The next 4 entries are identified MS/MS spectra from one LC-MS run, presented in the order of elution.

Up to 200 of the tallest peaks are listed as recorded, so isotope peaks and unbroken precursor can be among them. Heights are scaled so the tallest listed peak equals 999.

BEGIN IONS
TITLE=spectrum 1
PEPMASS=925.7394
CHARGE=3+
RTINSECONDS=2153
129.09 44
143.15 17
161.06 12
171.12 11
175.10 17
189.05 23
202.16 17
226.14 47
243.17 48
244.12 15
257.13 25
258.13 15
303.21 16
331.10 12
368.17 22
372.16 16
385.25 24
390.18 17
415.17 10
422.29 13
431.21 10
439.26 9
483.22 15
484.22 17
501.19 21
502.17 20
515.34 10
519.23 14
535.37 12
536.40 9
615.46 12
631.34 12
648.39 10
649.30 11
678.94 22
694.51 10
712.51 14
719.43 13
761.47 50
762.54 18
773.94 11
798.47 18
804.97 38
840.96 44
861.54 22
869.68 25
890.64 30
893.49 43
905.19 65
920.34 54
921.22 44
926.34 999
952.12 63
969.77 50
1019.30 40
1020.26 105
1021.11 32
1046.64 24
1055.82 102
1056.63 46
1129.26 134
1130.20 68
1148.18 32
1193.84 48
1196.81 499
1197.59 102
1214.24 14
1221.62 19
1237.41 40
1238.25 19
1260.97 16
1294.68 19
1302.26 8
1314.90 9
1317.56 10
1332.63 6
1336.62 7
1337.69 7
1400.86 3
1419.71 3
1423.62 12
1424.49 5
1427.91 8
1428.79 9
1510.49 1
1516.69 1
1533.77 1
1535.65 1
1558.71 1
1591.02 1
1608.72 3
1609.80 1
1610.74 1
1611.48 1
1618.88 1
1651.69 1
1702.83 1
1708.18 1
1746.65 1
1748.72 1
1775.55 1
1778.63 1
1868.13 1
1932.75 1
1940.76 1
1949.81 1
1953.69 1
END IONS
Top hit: STNSEFATEAEGQSDAMEEPNKFQK 0.99
Backbone bonds with an ion: 13 of 24
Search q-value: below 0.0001
Fragment ions:
y20(2+): 1129.26
y18(2+): 1020.26
y19(2+): 1055.82
y16(2+): 905.19
y17(2+): 969.77
y6: 761.47
y21(2+): 1193.84
y1-18: 129.09
y22(2+): 1237.41
y7: 890.64
y2-18: 257.13
y19-18(2+): 1046.64
b2: 189.05
b5-18: 501.19
y10: 1221.62
y6 iso1: 762.54
b4: 390.18
b4-18: 372.16
b3: 303.21
y12(2+): 712.51
b5: 519.23
y3: 422.29
b7-18: 719.43
a2: 161.06
y12: 1423.62
b6-17: 649.30
b2-18: 171.12
b6-18: 648.39
y12 iso1: 1424.49

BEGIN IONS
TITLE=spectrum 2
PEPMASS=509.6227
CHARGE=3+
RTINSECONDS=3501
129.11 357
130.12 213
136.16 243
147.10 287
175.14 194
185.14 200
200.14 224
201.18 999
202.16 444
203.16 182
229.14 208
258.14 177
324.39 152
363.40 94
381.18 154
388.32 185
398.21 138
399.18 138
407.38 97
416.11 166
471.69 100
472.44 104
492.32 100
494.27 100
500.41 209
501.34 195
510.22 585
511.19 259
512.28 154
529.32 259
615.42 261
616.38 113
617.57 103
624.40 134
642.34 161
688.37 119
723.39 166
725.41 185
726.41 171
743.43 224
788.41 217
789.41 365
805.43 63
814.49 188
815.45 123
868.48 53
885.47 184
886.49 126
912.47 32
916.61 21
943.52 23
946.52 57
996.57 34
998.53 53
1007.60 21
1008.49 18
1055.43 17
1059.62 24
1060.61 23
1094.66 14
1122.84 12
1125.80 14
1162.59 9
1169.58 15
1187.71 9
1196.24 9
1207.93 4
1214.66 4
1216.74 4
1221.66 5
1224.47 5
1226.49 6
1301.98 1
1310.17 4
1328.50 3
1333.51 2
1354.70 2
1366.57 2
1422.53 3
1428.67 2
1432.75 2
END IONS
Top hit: QASEILAAQNLLQK 0.99
Backbone bonds with an ion: 10 of 13
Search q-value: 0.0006
Fragment ions:
y1-18: 129.11
y1: 147.10
y5: 615.42
b5: 529.32
b2: 200.14
y6: 743.43
y4: 501.34
y7: 814.49
y6-18: 725.41
y3: 388.32
y8: 885.47
y2-17: 258.14
b4: 416.11
b6: 642.34
b4-17: 399.18
b4-18: 398.21
b6-18: 624.40
y8 iso1: 886.49
y7 iso1: 815.45
y5 iso1: 616.38
y9: 998.53
y8-17: 868.48
b9: 912.47

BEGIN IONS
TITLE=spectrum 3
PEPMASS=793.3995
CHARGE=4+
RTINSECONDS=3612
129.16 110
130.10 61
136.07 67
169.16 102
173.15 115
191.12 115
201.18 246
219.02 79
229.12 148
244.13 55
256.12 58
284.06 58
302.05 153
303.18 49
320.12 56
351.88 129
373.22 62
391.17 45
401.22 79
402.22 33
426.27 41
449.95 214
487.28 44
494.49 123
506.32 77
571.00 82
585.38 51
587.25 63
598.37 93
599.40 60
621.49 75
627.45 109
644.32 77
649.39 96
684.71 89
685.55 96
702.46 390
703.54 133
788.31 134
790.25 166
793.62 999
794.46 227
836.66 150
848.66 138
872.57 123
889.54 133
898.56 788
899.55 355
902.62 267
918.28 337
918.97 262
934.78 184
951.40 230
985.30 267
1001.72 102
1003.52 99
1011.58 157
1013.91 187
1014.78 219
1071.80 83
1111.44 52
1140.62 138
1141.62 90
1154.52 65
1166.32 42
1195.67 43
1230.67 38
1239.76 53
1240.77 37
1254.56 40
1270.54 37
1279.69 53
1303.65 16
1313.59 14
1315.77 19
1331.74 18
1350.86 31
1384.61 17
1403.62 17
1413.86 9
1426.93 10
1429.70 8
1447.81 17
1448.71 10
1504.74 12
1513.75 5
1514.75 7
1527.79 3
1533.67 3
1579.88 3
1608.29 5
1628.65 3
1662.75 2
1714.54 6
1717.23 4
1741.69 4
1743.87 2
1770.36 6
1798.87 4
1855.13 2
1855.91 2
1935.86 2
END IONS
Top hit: MSTVSEVRIPAQENEMEVELPVPTNSRK 0.99
Backbone bonds with an ion: 12 of 27
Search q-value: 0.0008
Fragment ions:
y8: 898.56
y6: 702.46
y8 iso1: 899.55
y24(3+): 918.28
y26(3+): 985.30
b2-18: 201.18
y25(3+): 951.40
y8(2+): 449.95
y27(3+): 1013.91
y9: 1011.58
b3-18: 302.05
b15(2+): 836.66
y10: 1140.62
y6 iso1: 703.54
y23(3+): 889.54
y6(2+): 351.88
a2: 191.12
y1-18: 129.16
b9: 1003.52
y10 iso1: 1141.62
b19-18(2+): 1071.80
y10(2+): 571.00
b2: 219.02
b5: 506.32
b11-17: 1154.52
y5-18: 587.25
y3-17: 373.22
b3: 320.12
y11: 1239.76
a4: 391.17
y4-17: 487.28
y11 iso1: 1240.77
y12-18: 1350.86

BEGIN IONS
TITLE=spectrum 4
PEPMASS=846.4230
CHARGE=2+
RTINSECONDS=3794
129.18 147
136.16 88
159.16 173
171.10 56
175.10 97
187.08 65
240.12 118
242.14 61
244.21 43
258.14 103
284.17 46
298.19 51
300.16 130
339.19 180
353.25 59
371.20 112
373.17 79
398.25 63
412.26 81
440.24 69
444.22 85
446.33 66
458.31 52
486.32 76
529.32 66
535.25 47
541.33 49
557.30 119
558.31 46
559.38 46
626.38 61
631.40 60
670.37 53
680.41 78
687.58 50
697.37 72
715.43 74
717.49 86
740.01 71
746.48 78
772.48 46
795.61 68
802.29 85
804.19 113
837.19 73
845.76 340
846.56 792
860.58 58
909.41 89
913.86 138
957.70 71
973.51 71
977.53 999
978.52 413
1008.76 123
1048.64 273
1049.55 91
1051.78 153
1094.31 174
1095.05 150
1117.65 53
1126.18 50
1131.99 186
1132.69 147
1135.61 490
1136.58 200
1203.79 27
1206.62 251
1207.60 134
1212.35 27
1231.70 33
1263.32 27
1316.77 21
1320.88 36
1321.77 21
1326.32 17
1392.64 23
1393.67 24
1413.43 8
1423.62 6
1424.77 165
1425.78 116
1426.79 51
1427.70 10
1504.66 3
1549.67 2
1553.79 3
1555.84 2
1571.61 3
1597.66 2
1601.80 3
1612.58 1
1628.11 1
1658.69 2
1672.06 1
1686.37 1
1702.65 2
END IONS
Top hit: LGEWASAPAEATGLYR 0.99
Backbone bonds with an ion: 8 of 15
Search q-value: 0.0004
Fragment ions:
y9: 977.53
y11: 1135.61
y9 iso1: 978.52
y10: 1048.64
y12: 1206.62
y11 iso1: 1136.58
immonium W: 159.16
y12 iso1: 1207.60
b3: 300.16
b5: 557.30
y1: 175.10
y10 iso1: 1049.55
immonium Y: 136.16
y6: 680.41
b4: 486.32
b7: 715.43
b7-18: 697.37
a5: 529.32
b6-18: 626.38
b2: 171.10
y11-18: 1117.65
a4: 458.31
y11-18(2+): 559.38
b5 iso1: 558.31
y13 iso1: 1393.67
y13: 1392.64

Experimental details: Taxon: Mus musculus. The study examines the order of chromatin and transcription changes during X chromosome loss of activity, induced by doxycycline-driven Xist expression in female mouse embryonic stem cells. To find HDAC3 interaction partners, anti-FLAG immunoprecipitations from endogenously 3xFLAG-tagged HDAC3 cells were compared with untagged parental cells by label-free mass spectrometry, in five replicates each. Nuclear extracts, anti-FLAG M2 magnetic bead IP, on-bead trypsin/LysC digestion, C18 StageTip desalting; nano-LC on 50 cm C18 column, 100 min gradient, Orbitrap Fusion with HCD fragmentation and ion trap MS2; label-free quantification. Cleavage enzyme: trypsin. The mass spectrometer used was Orbitrap Fusion, with HCD as the fragmentation method. MS2 resolution: low (0.5 m/z tolerance).